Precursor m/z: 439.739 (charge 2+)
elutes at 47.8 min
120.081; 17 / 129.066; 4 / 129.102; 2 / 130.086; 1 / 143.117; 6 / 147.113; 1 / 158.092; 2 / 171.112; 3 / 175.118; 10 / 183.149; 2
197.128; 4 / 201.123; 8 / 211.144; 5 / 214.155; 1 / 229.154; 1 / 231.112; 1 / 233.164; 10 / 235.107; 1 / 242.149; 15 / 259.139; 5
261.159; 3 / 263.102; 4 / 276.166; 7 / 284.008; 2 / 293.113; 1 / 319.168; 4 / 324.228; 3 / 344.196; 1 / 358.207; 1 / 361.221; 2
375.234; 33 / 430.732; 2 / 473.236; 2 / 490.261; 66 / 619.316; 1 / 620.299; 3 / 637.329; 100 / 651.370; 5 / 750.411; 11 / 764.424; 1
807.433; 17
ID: AGLFDVTR
Confidence: very high, 99%
Modified residues: none; Molecular formula: C39H63N11O12; Calculated mass: 877.4658 Da; Bonds covered: 7 of 7; Protein: Tripeptidyl-peptidase 1 (TPP1, O14773); Residues the ladder does not order: none
Peak annotations: y(1) 175.118, y(2) 276.166, y(3) 375.234, y(4) 490.261, y(5) 637.329, y(5)^2+ 319.168, y(6) 750.411, y(7) 807.433, b(2) 129.066, b(3) 242.149, y(1)-NH3 158.092, y(2)-NH3 259.139, y(3)-NH3 358.207, y(4)-NH3 473.236, y(5)-H2O 619.316, y(5)-NH3 620.299, a(3) 214.155, precursor-H2O^2+ 430.732, int(GL-CO) 143.117, int(GL) 171.112, int(VT) 201.123, int(LF-CO) 233.164, int(FD-CO) 235.107, int(LF) 261.159, int(FD) 263.102, imm(F) 120.081

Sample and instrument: The sample was sourced from Homo sapiens. MS/MS fragmentation: HCD.